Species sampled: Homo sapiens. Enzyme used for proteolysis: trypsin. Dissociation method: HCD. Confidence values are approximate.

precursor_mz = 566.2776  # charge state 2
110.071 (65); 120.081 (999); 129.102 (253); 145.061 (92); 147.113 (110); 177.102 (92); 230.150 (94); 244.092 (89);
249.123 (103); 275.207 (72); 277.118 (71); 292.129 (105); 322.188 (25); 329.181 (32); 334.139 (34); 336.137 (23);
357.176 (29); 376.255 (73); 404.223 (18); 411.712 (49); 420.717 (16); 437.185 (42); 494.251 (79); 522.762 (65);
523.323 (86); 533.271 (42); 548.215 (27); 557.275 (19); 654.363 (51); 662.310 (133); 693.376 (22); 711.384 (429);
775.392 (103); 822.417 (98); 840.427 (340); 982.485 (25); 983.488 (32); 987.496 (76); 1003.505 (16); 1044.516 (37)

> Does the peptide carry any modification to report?
The answer is no.

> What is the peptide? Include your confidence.
- SGFEGMFTKK - high

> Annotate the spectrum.
120.081 immonium F, 129.102 y1-H2O, 145.061 b2, 147.113 y1, 230.150 internal-TK, 249.123 internal-FT, 275.207 y2, 277.118 internal-FE, 292.129 b3, 334.139 internal-GFE, 336.137 internal-GMF, 376.255 y3, 411.712 y7-H2O++, 420.717 y7++, 437.185 internal-GMFT, 494.251 y8++, 522.762 y9++, 523.323 y4, 557.275 precursor-H2O++, 654.363 y5, 693.376 y6-H2O, 711.384 y6, 822.417 y7-H2O, 840.427 y7, 987.496 y8, 1044.516 y9

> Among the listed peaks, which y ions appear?
y1, y2, y3, y4, y5, y6, y7, y8 and y9.

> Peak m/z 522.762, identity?
For m/z 522.762, the assignment is y9++: the last 9 residues (GFEGMFTKK), charge 2+.

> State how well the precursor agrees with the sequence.
Using the theoretical m/z of 566.2788, one obtains an error of -2.1 ppm.